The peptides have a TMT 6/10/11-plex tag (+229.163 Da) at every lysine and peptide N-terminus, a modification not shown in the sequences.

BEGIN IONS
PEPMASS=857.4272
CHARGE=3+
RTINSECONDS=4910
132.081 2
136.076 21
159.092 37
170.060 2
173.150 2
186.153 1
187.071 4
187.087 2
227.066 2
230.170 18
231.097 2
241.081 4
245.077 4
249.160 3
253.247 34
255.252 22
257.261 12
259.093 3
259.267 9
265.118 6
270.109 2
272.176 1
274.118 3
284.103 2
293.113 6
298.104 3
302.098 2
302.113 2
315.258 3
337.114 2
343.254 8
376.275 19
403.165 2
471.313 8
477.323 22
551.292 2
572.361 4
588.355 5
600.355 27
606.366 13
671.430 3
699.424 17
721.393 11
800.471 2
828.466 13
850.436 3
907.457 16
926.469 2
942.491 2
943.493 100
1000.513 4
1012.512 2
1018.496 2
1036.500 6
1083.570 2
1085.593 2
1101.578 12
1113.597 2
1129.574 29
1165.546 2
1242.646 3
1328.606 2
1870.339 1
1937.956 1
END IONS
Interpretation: LQEVEDWLYEEGEDETK - 0.99
Modifications: only the fixed ones; Error: +4.7 ppm; Share of listed intensity explained: 79%; Backbone bonds with an ion: 16 of 16; Species: Pisum sativum
Assigned peaks:
376.28	y1
477.32	y2
606.37	y3
721.39	y4
850.44	y5
907.46	y6
1036.50	y7
1165.55	y8
1328.61	y9
343.25	b1
471.31	b2
600.36	b3
699.42	b4
828.47	b5
943.49	b6
1129.57	b7
1242.65	b8
588.36	y3-H2O
1018.50	y7-H2O
926.47	b6-NH3
315.26	a1
572.36	a3
671.43	a4
800.47	a5
1101.58	a7
187.07	EG internal
227.07	ED-H2O internal
231.10	ET internal
241.08	EE-H2O internal
245.08	ED internal
259.09	EE internal
265.12	YE-CO internal
274.12	DW-CO internal
293.11	YE internal
302.10	GED internal
302.11	DW internal
136.08	imm(Y)
159.09	imm(W)
230.17	cleaved tag

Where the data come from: Sample: Lathyrus oleraceus subsp. oleraceus. Sample details: material: seed protein isolate. Cleavage enzyme: trypsin. The measurements were made on Q Exactive.